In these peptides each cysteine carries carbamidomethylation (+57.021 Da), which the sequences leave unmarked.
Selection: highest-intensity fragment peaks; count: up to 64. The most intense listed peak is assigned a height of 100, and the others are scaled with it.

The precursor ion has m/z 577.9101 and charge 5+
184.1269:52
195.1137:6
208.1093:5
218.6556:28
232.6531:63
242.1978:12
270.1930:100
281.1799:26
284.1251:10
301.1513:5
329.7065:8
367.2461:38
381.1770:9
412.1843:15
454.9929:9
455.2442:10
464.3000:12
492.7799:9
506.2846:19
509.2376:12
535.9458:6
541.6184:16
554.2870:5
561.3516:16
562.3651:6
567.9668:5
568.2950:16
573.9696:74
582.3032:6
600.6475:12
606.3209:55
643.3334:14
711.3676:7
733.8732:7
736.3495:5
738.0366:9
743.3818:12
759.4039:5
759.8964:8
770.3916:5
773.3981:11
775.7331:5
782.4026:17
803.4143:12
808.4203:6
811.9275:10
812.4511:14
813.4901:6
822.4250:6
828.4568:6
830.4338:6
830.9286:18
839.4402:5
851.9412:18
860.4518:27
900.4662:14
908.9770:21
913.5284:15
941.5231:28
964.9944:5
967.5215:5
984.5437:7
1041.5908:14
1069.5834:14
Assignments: 184.13 -> b3++, 195.11 -> int. PP, 232.65 -> b4++, 242.20 -> a2, 270.19 -> b2, 281.18 -> b5++, 284.13 -> int. PGE, 329.71 -> b6++, 367.25 -> b3, 381.18 -> int. PPGE, 412.18 -> int. PGEQ, 464.30 -> b4, 492.78 -> y9++, 506.28 -> y4, 509.24 -> int. PPGEQ, 541.62 -> y16+++, 561.35 -> b5, 573.97 -> y17+++, 606.32 -> y18+++, 743.38 -> y22+++, 759.40 -> y15-H2O++, 759.90 -> y15-NH3++, 775.73 -> y23+++, 803.41 -> y16-NH3++, 811.93 -> y16++, 851.94 -> y17-NH3++, 860.45 -> y17++, 900.47 -> y18-NH3++, 908.98 -> y18++, 913.53 -> a9, 941.52 -> b9, 967.52 -> y9-NH3, 984.54 -> y9, 1041.59 -> a10, 1069.58 -> b10
Putative peptide: RLPPPPPGEQPPSGSGHGRPPGARPPHR
Confidence: good
Could also be: none
Molecular formula: C126H197N45O34; Precursor error: +2.5 ppm; Source protein: Frizzled-8 (FZD8, Q9H461); Species: Homo sapiens; Stretches of unproven order: R1-L2, P7-E9, S13-R19, P20-R24, P25-R28

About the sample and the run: Derived from Homo sapiens. Conditions of this sample: material: cells (anti-HA immunoprecipitate); genotype: HA-iRhom2 wild type; treatment: KRAS G12V expression; medium: DMEM high glucose with 10% FBS; extract: anti-HA pull-down, on-bead tryptic digest. The digest was prepared with trypsin. The measurements used Q Exactive as the mass spectrometer and HCD for fragmentation.